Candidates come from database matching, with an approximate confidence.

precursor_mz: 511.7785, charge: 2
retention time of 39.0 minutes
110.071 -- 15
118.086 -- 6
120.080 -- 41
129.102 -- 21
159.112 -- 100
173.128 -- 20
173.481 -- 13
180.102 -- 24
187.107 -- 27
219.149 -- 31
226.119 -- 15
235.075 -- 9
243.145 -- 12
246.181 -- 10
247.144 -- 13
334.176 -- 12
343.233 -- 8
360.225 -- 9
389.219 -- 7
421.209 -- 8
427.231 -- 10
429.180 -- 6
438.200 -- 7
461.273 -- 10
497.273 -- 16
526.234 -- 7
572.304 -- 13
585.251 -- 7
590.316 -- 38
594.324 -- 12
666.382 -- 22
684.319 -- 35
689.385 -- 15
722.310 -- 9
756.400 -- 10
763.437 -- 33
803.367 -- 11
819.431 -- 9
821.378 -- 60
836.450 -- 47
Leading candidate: SVFVETNKV
Posterior probability: 0.99
Calculated mass: 1021.5444 Da; Mass error: -1.9 ppm; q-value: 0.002; Protein match: Peroxisomal membrane protein PEX13 (PEX13, Q92968); Protein's organism: Homo sapiens; Order not shown by the fragments: S1-V2
Peak labels: 118.09 y1, 120.08 imm. F, 159.11 a2, 187.11 b2, 219.15 internal-VF-CO, 243.15 internal-NK, 246.18 y2, 247.14 internal-VF, 334.18 b3, 360.23 y3, 461.27 y4, 572.30 y5-H2O, 590.32 y5, 689.39 y6, 819.43 y7-NH3, 836.45 y7

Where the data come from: This sample is of Homo sapiens origin. Experimental condition: run type: fraction series; strain: SK-N-MC expressing HLA-A*02:01; material: cells; health: Ewing sarcoma; treatment: untreated; extract: HLA class I peptides (bb7.2 immunoprecipitation); fraction: 5. Enzyme field: none; sample not digested. Instrument | Orbitrap Fusion.